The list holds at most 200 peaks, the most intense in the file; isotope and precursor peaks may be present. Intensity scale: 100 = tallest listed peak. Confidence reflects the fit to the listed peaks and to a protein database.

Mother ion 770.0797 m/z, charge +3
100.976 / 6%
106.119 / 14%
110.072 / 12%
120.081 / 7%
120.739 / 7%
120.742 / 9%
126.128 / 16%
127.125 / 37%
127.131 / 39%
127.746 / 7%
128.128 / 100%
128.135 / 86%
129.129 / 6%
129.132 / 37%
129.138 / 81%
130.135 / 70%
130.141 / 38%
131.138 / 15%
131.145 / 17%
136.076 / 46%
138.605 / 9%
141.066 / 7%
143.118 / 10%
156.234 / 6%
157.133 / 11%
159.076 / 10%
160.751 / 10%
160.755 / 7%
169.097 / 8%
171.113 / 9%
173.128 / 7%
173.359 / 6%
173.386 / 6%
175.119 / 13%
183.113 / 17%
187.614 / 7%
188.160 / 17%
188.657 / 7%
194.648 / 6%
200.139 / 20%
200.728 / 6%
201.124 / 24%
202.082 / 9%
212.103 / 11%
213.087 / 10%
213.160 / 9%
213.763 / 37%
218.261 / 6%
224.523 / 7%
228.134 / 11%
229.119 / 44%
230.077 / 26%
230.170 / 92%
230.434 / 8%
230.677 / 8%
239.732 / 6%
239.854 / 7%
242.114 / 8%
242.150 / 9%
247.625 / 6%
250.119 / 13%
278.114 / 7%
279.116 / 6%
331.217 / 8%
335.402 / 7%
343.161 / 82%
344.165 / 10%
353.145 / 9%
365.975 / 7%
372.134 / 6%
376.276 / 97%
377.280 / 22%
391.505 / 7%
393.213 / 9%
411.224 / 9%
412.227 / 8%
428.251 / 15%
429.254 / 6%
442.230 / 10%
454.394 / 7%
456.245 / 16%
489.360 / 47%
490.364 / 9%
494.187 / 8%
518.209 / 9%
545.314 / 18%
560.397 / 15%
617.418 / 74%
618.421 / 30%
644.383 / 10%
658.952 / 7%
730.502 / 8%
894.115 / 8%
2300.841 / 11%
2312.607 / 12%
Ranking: {"LDNIVTDNYETASAAIGALK(tmt)": "90%"}
Modifications: a TMT 6/10/11-plex tag on K20
Molecular formula: C98[13C]4H167N24[15N]O35
Mass error: +0.5 ppm
Explained intensity: 66%
Observed mass: 2307.217 Da
Stretches of unproven order: L1-D2, V5-A15
Fragment matches:
126.128  tag reporter
127.125  tag reporter
127.131  tag reporter
128.128  tag reporter
128.135  tag reporter
129.129  tag reporter
129.132  tag reporter
129.138  tag reporter
130.135  tag reporter
130.141  tag reporter
131.138  tag reporter
131.145  tag reporter
136.076  immonium Y
201.124  a2
229.119  b2
230.170  whole tag
242.150  AIG internal
343.161  b3
344.165  b3 isotope
376.276  y1
377.280  y1 isotope
428.251  a4
429.254  a4 isotope
442.230  DNIV internal
456.245  b4
489.360  y2
490.364  y2 isotope
494.187  TDNY internal
560.397  y3
617.418  y4
618.421  y4 isotope
730.502  y5

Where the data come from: The specimen is from Drosophila melanogaster. enzyme=trypsin. Tandem mass spectra were obtained by HCD.